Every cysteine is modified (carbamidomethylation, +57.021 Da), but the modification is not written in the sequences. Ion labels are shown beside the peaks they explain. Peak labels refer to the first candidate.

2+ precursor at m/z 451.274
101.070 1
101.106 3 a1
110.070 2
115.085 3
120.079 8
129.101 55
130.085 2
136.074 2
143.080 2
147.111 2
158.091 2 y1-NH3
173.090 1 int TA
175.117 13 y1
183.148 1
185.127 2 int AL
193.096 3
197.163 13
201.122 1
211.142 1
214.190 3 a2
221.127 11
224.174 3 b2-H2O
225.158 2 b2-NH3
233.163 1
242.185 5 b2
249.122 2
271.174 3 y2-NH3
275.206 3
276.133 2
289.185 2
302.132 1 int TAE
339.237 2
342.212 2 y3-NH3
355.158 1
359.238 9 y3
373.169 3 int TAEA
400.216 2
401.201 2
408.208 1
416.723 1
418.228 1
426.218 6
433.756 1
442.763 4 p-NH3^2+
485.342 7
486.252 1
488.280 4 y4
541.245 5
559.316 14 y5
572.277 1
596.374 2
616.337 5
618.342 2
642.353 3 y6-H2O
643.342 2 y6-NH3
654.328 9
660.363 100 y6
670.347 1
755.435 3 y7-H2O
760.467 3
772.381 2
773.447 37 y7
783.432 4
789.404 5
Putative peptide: KITAEALR 99%
PTMs: none
Chemical formula: C39H72N12O12
Intensity explained: 55%
Protein match: beta-N-acetylhexosaminidase (Fjoh_2118, A5FI29)
Protein positions: 2-9

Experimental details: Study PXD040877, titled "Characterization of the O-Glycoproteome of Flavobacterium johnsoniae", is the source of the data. Taxonomy: Flavobacterium johnsoniae UW101. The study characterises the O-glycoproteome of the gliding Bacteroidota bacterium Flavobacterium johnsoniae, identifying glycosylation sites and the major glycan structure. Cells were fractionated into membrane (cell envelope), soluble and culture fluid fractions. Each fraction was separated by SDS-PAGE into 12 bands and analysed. The sample: strain: UW101; material: soluble fraction; extract: SDS-PAGE gel bands, trypsin digest. Proteins were digested with trypsin. These spectra were measured on Orbitrap Fusion Lumos.